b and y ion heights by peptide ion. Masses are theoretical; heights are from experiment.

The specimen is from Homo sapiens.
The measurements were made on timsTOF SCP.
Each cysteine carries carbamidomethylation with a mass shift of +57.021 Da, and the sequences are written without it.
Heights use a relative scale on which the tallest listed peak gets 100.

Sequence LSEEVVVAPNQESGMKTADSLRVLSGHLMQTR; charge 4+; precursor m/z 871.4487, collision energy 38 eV
- 1094.570: 36 "y20^2+"
- 929.462: 39 "y8"
- 827.451: 39 "b8"
- 806.933: 66 "y14^2+"
- 756.414: 86 "b7"
- 657.345: 100 "b6"
- 558.277: 31 "b5"
- 459.209: 66 "b4"

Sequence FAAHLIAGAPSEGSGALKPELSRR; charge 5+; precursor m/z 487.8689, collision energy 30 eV
- 885.526: 35 "y7"
- 852.473: 23 "b9"
- 792.429: 43 "y15^2+"
- 781.436: 50 "b8"
- 757.432: 58 "y6"
- 743.902: 37 "y14^2+"
- 700.386: 100 "y13^2+"
- 660.379: 32 "y5"
- 653.377: 14 "b6"
- 635.865: 82 "y12^2+"
- 607.354: 21 "y11^2+"
- 583.304: 32 "b12^2+"
- 563.838: 92 "y10^2+"
- 540.293: 59 "b5"
- 535.327: 39 "y9^2+"
- 531.336: 35 "y4"
- 475.266: 90 "b10^2+"
- 443.267: 48 "y7^2+"
- 427.209: 56 "b4"
- 418.252: 12 "y3"
- 379.219: 54 "y6^2+"
- 331.220: 50 "y2"

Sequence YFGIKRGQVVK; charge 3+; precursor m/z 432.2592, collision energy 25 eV
- 984.631: 16 "y9"
- 950.521: 14 "b8"
- 814.526: 28 "y7"
- 686.431: 30 "y6"
- 609.340: 6 "b5"
- 566.353: 69 "y10^2+"
- 525.298: 6 "b9^2+"
- 492.819: 100 "y9^2+"
- 475.764: 65 "b8^2+"
- 464.309: 12 "y8^2+"
- 407.767: 44 "y7^2+"
- 368.160: 31 "b3"
- 311.139: 8 "b2"
- 246.181: 35 "y2"

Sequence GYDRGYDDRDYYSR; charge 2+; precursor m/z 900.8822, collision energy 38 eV
- 974.433: 9 "y7"
- 942.359: 45 "b8"
- 859.406: 19 "y6"
- 827.332: 42 "b7"
- 703.305: 48 "y5"
- 588.278: 100 "y4"
- 492.220: 8 "b4"
- 425.214: 84 "y3"
- 221.092: 61 "b2"

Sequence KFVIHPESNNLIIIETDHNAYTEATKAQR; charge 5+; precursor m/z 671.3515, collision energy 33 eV
- 1138.585: 23 "y10"
- 1067.548: 10 "y9"
- 924.448: 25 "y16^2+"
- 904.485: 63 "y8"
- 874.491: 11 "b15^2+"
- 867.906: 81 "y15^2+"
- 803.437: 31 "y7"
- 803.384: 37 "y14^2+"
- 753.427: 79 "b13^2+"
- 752.861: 44 "y13^2+"
- 696.885: 70 "b12^2+"
- 695.347: 27 "y12^2+"
- 674.394: 10 "y6"
- 640.343: 83 "b11^2+"
- 625.382: 23 "b5"
- 603.357: 38 "y5"
- 583.801: 9 "b10^2+"
- 534.278: 100 "y9^2+"
- 526.780: 43 "b9^2+"
- 502.310: 49 "y4"
- 488.323: 49 "b4"
- 426.242: 42 "b7^2+"
- 402.222: 47 "y7^2+"
- 375.239: 42 "b3"
- 303.178: 10 "y2"

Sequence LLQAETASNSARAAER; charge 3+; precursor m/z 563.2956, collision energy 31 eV
- 961.481: 26 "y9"
- 928.473: 3 "b9"
- 814.430: 13 "b8"
- 787.898: 20 "y15^2+"
- 760.406: 13 "y7"
- 731.356: 72 "y14^2+"
- 727.398: 4 "b7"
- 667.326: 100 "y13^2+"
- 657.344: 14 "b13^2+"
- 656.361: 21 "b6"
- 631.808: 56 "y12^2+"
- 602.337: 15 "y5"
- 567.286: 48 "y11^2+"
- 516.763: 40 "y10^2+"
- 481.244: 28 "y9^2+"
- 446.236: 12 "y4"
- 426.271: 3 "b4"
- 380.707: 18 "y7^2+"
- 375.199: 13 "y3"
- 355.234: 49 "b3"
- 301.672: 26 "y5^2+"
- 227.175: 20 "b2"

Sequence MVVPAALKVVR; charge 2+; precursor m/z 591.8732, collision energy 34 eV
- 952.630: 13 "y9"
- 853.562: 90 "y8"
- 756.509: 97 "y7"
- 685.472: 91 "y6"
- 614.435: 63 "y5"
- 501.351: 64 "y4"
- 373.256: 13 "y3"
- 330.185: 100 "b3"
- 231.116: 84 "b2"

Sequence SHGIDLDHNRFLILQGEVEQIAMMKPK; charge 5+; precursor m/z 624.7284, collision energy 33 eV
- 973.498: 40 "b17^2+"
- 818.463: 33 "y7"
- 816.436: 72 "b14^2+"
- 738.342: 71 "b7"
- 705.379: 27 "y6"
- 703.352: 79 "b12^2+"
- 646.810: 100 "b11^2+"
- 634.341: 38 "y5"
- 623.315: 54 "b6"
- 503.301: 81 "y4"
- 395.204: 59 "b4"
- 372.261: 44 "y3"
- 312.161: 37 "b6^2+"
- 282.120: 57 "b3"

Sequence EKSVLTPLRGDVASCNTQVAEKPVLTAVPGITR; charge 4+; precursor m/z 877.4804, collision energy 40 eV
- 1366.769: 8 "b13"
- 1196.663: 51 "b11"
- 1156.126: 41 "y22^2+"
- 1128.568: 30 "b21^2+"
- 1123.683: 34 "y11"
- 947.541: 60 "y18^2+"
- 927.562: 8 "y9"
- 864.441: 15 "b16^2+"
- 814.478: 16 "y8"
- 807.419: 59 "b15^2+"
- 726.433: 48 "y14^2+"
- 713.430: 37 "y7"
- 690.914: 46 "y13^2+"
- 683.888: 58 "b13^2+"
- 658.377: 34 "b6"
- 648.370: 40 "b12^2+"
- 642.393: 47 "y6"
- 626.393: 57 "y12^2+"
- 562.345: 41 "y11^2+"
- 557.329: 42 "b5"
- 543.325: 100 "y5"
- 464.285: 19 "y9^2+"
- 444.245: 57 "b4"
- 345.177: 60 "b3"
- 272.166: 80 "y5^2+"
- 258.145: 33 "b2"

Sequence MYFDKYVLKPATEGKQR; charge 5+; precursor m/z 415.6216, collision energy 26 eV
- 886.474: 35 "y8"
- 886.458: 57 "b15^2+"
- 789.421: 82 "y7"
- 729.378: 34 "b12^2+"
- 718.384: 31 "y6"
- 617.337: 69 "y5"
- 507.788: 29 "y9^2+"
- 488.294: 55 "y4"
- 443.741: 92 "y8^2+"
- 303.178: 68 "y2"
- 295.111: 100 "b2"

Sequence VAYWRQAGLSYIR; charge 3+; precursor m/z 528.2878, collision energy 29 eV
- 907.500: 37 "y8"
- 875.452: 59 "b7"
- 779.441: 28 "y7"
- 742.394: 87 "y12^2+"
- 708.404: 52 "y6"
- 706.875: 100 "y11^2+"
- 651.382: 37 "y5"
- 625.344: 66 "y10^2+"
- 538.298: 16 "y4"
- 532.304: 31 "y9^2+"
- 520.255: 39 "b4"
- 451.266: 34 "y3"
- 334.176: 21 "b3"
- 326.195: 89 "y5^2+"
- 288.203: 53 "y2"

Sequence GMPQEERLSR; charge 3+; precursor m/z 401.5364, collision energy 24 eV
- 789.421: 7 "y6"
- 660.379: 9 "y5"
- 531.336: 9 "y4"
- 507.770: 100 "y8^2+"
- 459.244: 33 "y7^2+"
- 395.214: 15 "y6^2+"
- 375.235: 9 "y3"
- 330.693: 22 "y5^2+"
- 266.172: 14 "y4^2+"
- 262.151: 7 "y2"